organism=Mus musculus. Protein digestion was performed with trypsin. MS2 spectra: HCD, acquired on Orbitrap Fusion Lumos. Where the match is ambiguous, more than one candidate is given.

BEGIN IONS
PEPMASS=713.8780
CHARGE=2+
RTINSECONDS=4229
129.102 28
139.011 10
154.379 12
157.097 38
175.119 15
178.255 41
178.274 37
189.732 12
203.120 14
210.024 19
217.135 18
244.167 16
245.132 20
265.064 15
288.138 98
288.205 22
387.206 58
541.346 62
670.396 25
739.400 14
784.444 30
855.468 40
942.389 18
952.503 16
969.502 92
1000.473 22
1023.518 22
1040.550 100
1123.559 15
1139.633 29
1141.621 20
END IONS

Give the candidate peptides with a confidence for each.
[+43.0058]-IMVANANEPGVLR
Assignment confidence: fairly high, 90%

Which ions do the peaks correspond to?
a1 129.10; b1 157.10; y1 175.12; b2 288.14; y2 288.21; b3 387.21; y5 541.35; y6 670.40; y8 855.47; y10-NH3 1023.52; y10 1040.55